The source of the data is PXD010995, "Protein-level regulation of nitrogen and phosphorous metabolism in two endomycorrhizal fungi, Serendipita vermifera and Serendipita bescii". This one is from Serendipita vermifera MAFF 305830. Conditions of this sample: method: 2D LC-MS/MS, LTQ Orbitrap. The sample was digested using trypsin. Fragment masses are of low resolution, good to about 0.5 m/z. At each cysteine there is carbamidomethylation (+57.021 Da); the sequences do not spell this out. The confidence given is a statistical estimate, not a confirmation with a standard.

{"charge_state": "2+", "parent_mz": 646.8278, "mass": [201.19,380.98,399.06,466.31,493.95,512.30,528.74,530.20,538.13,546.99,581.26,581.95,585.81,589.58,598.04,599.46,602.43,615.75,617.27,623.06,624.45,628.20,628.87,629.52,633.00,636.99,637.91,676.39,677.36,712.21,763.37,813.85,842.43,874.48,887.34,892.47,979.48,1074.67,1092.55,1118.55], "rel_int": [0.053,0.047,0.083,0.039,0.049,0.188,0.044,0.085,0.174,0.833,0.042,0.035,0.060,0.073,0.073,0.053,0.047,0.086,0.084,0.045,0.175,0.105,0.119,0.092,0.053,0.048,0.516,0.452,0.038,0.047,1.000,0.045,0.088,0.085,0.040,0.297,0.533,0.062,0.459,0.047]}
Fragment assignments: 201.19 = b2+ | 512.30 = b5-H2O+ | 530.20 = b5+ | 546.99 = y9++ | 599.46 = b6-H2O+ | 617.27 = b6+ | 637.91 = parent-H2O++ | 676.39 = y5+ | 677.36 = y5+ 13C | 763.37 = y6+ | 842.43 = b8+ | 874.48 = y7-H2O+ | 892.47 = y7+ | 979.48 = y8+ | 1074.67 = y9-H2O+ | 1092.55 = y9+ | 1118.55 = b10+
Peptide: TVLSESPQFER
Match probability: 99%
Modifications: none
Chemical formula: C56H89N15O20
Theoretical neutral mass: 1291.6408 Da
Bond coverage: 7 of 10
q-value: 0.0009
Protein: Large ribosomal subunit protein uL10 (M408DRAFT_194239, A0A0C3ANU1)
Protein positions: 65-75
Species: Serendipita vermifera
Precursor neutral mass: 1291.641 Da
Order taken from the database: T1-V2, P7-Q8, F9-E10